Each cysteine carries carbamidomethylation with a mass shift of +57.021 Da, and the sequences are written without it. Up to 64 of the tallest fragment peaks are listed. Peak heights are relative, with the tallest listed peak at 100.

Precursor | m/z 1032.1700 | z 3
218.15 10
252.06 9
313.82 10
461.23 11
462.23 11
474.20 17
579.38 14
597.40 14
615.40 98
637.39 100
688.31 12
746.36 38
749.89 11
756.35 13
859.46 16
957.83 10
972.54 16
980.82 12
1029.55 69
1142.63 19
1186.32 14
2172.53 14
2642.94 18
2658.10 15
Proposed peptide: ASFDAAAASASSEMLDDQALIGLLADVAGDAK (60%)
Peaks accounted for: 218.15: y2, 461.23: y5, 474.20: b5-H2O, 746.36: y8, 859.46: y9, 972.54: y10, 1029.55: y11, 1142.63: y12

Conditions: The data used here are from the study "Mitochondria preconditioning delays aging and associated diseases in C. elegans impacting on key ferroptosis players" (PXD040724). Source organism: Caenorhabditis elegans. Sample conditions: material: whole worms; extract: tryptic digest of worm lysate. The protease here was trypsin. Tandem mass spectra were obtained on Q Exactive.